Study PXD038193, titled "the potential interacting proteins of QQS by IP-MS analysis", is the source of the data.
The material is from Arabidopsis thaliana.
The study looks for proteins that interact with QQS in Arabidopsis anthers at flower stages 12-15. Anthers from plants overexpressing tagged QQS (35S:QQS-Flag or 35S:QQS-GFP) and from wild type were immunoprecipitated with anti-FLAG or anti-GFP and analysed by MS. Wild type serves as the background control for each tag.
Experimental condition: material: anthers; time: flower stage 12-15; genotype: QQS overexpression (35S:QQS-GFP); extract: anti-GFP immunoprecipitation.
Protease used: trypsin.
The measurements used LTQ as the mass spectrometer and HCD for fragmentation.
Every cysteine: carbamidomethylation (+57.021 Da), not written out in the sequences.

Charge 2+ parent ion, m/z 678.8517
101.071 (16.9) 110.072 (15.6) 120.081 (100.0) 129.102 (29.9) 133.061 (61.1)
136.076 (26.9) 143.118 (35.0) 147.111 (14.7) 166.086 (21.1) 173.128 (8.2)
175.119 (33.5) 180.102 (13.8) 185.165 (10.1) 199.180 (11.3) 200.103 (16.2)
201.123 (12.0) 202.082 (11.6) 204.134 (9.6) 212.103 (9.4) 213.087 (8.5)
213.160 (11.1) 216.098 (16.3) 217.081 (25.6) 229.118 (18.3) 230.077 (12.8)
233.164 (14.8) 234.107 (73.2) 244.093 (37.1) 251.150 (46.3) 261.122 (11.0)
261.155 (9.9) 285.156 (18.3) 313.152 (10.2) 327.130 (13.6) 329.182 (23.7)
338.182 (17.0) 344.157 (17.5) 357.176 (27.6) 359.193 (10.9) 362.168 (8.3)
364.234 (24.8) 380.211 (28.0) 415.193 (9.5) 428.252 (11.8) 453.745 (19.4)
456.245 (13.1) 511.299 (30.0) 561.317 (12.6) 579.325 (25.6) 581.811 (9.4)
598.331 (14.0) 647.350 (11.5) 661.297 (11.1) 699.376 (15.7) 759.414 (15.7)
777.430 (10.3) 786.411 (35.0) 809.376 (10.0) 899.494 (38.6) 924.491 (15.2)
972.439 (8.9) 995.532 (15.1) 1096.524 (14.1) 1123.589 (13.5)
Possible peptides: {"LHLTNPTFAQTN": 0.99}
Modifications: none | Theoretical neutral mass: 1355.6834 Da | Mass error: +4.0 ppm | Bonds covered: 8 of 11 | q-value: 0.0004 | Specificity: one end was not made by the enzyme | Residues whose order the peaks leave open: L1-H2, T4-N5, P6-T7
Assignments:
133.061  y1
234.107  y2
362.168  y3
251.150  b2
364.234  b3
579.325  b5
777.430  b7
924.491  b8
995.532  b9
1123.589  b10
216.098  y2-H2O
217.081  y2-NH3
344.157  y3-H2O
415.193  y4-H2O
561.317  b5-H2O
759.414  b7-H2O
380.211  b7-H2O 2+
453.745  b8-H2O 2+
200.103  internal AQ
212.103  internal NP
313.152  internal TNP
329.182  internal LTN
101.071  immonium Q
110.072  immonium H
120.081  immonium F